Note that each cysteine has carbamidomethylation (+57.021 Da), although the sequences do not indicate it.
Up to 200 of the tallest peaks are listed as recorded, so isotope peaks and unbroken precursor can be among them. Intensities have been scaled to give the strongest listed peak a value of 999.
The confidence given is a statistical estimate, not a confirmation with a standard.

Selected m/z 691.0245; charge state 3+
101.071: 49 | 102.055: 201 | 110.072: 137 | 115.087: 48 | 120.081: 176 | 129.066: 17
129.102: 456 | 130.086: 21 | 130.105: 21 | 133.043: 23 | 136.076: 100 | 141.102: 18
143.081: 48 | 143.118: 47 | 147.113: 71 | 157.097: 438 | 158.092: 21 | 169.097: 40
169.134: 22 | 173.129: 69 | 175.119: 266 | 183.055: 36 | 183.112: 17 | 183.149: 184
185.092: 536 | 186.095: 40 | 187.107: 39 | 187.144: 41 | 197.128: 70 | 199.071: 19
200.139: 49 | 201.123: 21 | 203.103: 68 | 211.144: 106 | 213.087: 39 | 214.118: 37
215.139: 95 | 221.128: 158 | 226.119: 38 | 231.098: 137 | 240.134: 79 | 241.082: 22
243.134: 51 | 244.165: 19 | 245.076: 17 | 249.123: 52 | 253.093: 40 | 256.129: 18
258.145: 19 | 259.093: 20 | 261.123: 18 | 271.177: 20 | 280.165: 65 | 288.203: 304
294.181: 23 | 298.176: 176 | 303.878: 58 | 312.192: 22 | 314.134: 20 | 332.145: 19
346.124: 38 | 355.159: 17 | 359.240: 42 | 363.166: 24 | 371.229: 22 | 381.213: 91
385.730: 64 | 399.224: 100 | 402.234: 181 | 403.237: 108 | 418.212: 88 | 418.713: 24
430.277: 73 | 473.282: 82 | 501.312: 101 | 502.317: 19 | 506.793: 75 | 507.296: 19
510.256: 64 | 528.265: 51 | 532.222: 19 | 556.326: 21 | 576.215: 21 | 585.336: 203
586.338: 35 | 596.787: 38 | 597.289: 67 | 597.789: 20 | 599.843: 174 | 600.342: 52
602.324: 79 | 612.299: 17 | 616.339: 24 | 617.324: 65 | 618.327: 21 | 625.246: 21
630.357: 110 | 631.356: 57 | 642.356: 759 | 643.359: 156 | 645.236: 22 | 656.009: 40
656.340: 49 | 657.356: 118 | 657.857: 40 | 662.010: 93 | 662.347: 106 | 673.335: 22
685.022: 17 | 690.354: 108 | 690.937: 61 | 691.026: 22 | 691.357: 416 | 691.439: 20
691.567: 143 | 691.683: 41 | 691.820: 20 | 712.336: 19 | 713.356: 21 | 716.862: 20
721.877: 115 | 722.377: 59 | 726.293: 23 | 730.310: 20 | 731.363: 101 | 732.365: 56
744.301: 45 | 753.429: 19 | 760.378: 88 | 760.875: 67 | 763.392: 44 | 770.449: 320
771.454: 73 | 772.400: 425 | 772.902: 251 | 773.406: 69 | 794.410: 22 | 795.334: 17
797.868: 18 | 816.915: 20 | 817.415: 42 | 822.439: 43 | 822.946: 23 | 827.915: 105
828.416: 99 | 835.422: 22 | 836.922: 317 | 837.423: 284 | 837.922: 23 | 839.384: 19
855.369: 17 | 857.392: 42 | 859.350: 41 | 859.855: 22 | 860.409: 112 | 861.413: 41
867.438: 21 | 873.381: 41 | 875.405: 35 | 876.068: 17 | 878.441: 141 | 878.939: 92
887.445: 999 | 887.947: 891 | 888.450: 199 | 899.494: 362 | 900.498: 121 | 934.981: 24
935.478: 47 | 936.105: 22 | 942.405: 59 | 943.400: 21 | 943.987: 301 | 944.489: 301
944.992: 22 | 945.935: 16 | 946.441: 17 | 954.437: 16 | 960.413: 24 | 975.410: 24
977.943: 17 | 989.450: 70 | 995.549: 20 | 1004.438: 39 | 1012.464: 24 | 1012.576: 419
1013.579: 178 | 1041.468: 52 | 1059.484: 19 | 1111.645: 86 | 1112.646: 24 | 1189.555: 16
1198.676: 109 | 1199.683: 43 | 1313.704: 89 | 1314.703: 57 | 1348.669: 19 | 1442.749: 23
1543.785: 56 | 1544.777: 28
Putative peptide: SPITETEDSVLEKGPAELR
Probability correct: 99%
PTMs: none | Precursor error: +1.7 ppm | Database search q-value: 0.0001 | Organism: Homo sapiens | Observed mass: 2070.052 Da | Order taken from the database: P15-A16
Fragment ions:
175.119 y1
288.203 y2
585.336 y5
642.356 y6
770.449 y7
385.730 y7++
899.494 y8
1012.576 y9
506.793 y9++
1111.645 y10
556.326 y10++
1198.676 y11
599.843 y11++
1313.704 y12
657.356 y12++
1442.749 y13
721.877 y13++
1543.785 y14
772.400 y14++
836.922 y15++
887.445 y16++
943.987 y17++
662.010 y18+++
185.092 b2
298.176 b3
399.224 b4
528.265 b5
873.381 b8
960.413 b9
1059.484 b10
827.915 b16++
158.092 y1-NH3
271.177 y2-NH3
753.429 y7-NH3
995.549 y9-NH3
763.392 y14-H2O++
878.441 y16-H2O++
934.981 y17-H2O++
935.478 y17-NH3++
280.165 b3-H2O
381.213 b4-H2O
510.256 b5-H2O
855.369 b8-H2O
942.405 b9-H2O
1041.468 b10-H2O
157.097 a2
371.229 a4
685.022 parent-H2O+++
691.026 parent+++
141.102 int. PA-CO
169.097 int. PA
183.149 int. PI-CO
187.107 int. SV
187.144 int. IT-CO
197.128 int. IT-H2O
203.103 int. TE-CO
211.144 int. PI
213.087 int. TE-H2O
215.139 int. IT
226.119 int. GPA
231.098 int. TE
240.134 int. EK-H2O
243.134 int. LE
245.076 int. ED
258.145 int. EK
294.181 int. PIT-H2O
312.192 int. PIT
314.134 int. TET-H2O
332.145 int. TET
346.124 int. TED
355.159 int. GPAE
102.055 Imm-E
186.095 b2 M+1
507.296 y9++ M+1
586.338 y5 M+1
600.342 y11++ M+1
643.359 y6 M+1
657.857 y12++ M+1
662.347 y18+++ M+1
722.377 y13++ M+1
771.454 y7 M+1
772.902 y14++ M+1
773.406 y14++ M+2
828.416 b16++ M+1
837.423 y15++ M+1
837.922 y15++ M+2
878.939 y16-H2O++ M+1
887.947 y16++ M+1
888.450 y16++ M+2
900.498 y8 M+1
943.400 b9-H2O M+1
944.489 y17++ M+1
944.992 y17++ M+2
1013.579 y9 M+1
1112.646 y10 M+1
1199.683 y11 M+1
1314.703 y12 M+1
1544.777 y14 M+1

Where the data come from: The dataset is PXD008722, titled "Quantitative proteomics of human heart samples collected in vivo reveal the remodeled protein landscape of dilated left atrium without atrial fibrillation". Sample origin: Homo sapiens. Sample details: material: right atrium biopsy; clinical group: mitral valve regurgitation; fraction: 8. Protease used: trypsin. The fragmentation method was HCD, and the measurements were made on Q Exactive.